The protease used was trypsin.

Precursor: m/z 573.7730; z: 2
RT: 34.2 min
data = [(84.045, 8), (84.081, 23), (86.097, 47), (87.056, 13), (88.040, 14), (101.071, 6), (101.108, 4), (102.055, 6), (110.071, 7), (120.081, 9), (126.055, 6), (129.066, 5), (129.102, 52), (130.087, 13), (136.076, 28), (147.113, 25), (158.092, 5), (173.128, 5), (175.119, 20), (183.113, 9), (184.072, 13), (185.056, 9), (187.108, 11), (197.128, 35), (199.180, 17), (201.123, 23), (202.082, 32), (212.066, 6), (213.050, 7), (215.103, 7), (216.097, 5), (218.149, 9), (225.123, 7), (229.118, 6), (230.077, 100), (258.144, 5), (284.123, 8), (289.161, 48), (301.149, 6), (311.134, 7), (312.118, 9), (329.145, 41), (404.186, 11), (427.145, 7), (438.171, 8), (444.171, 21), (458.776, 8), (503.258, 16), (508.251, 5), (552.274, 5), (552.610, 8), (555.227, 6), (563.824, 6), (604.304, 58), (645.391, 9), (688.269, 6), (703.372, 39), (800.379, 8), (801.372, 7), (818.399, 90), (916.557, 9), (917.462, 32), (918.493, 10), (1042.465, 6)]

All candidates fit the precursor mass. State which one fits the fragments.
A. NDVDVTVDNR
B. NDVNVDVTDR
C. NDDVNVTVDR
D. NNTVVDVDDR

A. b and y ions matched in the spectrum: 11 for A, 5 for B, 5 for C and 1 for D.

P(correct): 99%
Annotated peaks:
- 175.119: y1
- 289.161: y2
- 404.186: y3
- 503.258: y4
- 604.304: y5
- 703.372: y6
- 818.399: y7
- 917.462: y8
- 230.077: b2
- 329.145: b3
- 444.171: b4
- 158.092: y1-NH3
- 801.372: y7-NH3
- 212.066: b2-H2O
- 213.050: b2-NH3
- 311.134: b3-H2O
- 312.118: b3-NH3
- 427.145: b4-NH3
- 87.056: a1
- 202.082: a2
- 301.149: a3
- 173.128: int. VT-CO
- 183.113: int. VT-H2O
- 187.108: int. DV-CO
- 201.123: int. VT
- 215.103: int. DV
- 88.040: imm. D